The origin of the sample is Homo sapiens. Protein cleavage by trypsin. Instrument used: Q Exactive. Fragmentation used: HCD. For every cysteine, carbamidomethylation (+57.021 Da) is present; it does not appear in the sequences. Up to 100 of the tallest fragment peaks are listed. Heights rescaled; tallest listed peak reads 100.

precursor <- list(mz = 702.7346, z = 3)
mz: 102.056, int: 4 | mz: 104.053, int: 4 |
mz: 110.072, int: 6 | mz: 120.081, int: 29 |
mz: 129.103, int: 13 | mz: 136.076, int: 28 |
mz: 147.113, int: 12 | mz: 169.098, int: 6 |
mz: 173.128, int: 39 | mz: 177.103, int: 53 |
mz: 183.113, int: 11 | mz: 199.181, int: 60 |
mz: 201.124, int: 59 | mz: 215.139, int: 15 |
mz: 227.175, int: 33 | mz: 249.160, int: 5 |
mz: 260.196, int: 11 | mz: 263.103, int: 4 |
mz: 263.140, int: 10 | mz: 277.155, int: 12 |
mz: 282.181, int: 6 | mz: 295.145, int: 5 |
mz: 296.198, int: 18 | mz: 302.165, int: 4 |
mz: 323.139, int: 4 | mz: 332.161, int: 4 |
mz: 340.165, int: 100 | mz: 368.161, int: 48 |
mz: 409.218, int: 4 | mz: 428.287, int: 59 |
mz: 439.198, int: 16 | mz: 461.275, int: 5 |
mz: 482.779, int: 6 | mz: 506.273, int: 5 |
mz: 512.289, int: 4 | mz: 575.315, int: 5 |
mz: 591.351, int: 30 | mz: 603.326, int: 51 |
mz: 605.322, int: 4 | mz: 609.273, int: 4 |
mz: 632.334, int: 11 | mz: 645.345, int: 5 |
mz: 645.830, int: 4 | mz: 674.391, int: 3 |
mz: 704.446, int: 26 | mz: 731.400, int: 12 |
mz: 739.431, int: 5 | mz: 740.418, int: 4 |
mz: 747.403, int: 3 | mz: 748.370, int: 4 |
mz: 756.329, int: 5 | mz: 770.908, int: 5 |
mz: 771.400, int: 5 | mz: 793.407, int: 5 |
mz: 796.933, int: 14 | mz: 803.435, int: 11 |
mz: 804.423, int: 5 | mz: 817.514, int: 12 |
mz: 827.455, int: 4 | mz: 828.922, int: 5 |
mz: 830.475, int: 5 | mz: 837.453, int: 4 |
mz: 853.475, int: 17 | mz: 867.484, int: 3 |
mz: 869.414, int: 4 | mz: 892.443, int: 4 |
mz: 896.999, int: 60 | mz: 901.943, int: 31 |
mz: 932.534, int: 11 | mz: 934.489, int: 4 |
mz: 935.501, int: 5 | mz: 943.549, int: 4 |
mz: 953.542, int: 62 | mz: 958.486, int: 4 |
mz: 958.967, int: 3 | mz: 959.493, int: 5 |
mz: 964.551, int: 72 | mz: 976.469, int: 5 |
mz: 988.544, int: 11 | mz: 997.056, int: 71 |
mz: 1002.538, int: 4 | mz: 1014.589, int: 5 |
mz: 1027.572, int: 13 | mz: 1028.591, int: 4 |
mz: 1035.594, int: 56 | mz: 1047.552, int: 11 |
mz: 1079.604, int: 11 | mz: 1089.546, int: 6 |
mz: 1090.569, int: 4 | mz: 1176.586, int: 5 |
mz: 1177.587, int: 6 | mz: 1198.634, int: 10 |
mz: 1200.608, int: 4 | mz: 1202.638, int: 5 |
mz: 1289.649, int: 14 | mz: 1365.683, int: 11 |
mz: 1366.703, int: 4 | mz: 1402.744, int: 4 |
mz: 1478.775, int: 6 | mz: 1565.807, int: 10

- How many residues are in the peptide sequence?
  It contains 18 residues.

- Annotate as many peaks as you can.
  102.056 imm E, 120.081 imm F, 129.103 y1-H2O+, 136.076 imm Y, 147.113 y1+, 169.098 int(PA), 173.128 a2+, 183.113 b2-H2O+, 199.181 int(LL-CO), 201.124 b2+, 227.175 int(LL), 249.160 int(LY-CO), 260.196 y2+, 263.103 int(FD), 277.155 int(LY), 282.181 int(PAI), 296.198 b3-H2O+, 332.161 int(YPA), 428.287 y4+, 591.351 y5+, 645.345 b11++, 704.446 y6+, 739.431 y12++, 796.933 y13++, 817.514 y7+, 853.475 y14++, 896.999 y15++, 932.534 y8+, 953.542 y16++, 988.544 y17-NH3++, 997.056 y17++, 1027.572 b9+, 1079.604 y9+, 1289.649 b11+, 1402.744 b12+

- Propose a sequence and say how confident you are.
  - ISLSIDRLEFDLLYPAIK, 0.99

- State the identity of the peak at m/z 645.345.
  The peak at m/z 645.345 belongs to b11++, i.e. the first 11 residues (ISLSIDRLEFD), charge 2+.

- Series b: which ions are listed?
  b2, b9, b11 and b12.

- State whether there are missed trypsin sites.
  Yes: after R7 (1 in all).